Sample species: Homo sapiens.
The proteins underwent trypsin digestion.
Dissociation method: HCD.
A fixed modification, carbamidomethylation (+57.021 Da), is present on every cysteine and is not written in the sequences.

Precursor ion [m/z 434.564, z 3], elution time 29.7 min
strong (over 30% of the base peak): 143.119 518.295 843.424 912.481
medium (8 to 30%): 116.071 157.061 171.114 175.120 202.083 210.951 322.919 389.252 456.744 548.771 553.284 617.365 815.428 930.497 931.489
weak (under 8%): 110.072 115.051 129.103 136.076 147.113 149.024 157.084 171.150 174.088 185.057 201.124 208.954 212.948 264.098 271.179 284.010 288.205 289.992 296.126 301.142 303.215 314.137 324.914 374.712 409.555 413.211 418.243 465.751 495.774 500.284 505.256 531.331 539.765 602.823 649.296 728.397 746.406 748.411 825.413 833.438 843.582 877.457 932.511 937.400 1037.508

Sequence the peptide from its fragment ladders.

Charge 3+ and m/z 434.564 put the neutral mass of the precursor at 1300.670 Da.

y series, reading in from the C-terminus, initial value water plus a proton (19.018):
y1 175.120: +156.102 = R
y2 288.205: +113.085 = L/I
y3 389.252: +101.047 = T
y4 518.295: +129.043 = E
y5 617.365: +99.070 = V
y6 746.406: +129.041 = E
y7 833.438: +87.032 = S
y8 930.497: +97.059 = P
Intact peptide (MH+) less the final y ion: 371.18 = a gap, not read here

Reading, N- to C-terminus: <371.18>PSEVETLR (unresolved stretches are given as masses). Each L may be isoleucine.

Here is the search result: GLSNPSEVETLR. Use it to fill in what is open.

GLSN weighs 371.180, for the gap of 371.18.
The peptide's calculated mass is 1300.662 Da.

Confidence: confident
Fragment ions: 143.119: a2; 171.114: b2; 174.088: int(SN-CO); 175.120: y1; 201.124: int(LS); 202.083: int(SN); 271.179: y2-NH3; 288.205: y2; 296.126: int(PSE-H2O); 314.137: int(PSE); 389.252: y3; 456.744: y8-H2O^2; 465.751: y8^2; 500.284: y4-H2O; 518.295: y4; 617.365: y5; 728.397: y6-H2O; 746.406: y6; 815.428: y7-H2O; 833.438: y7; 912.481: y8-H2O; 930.497: y8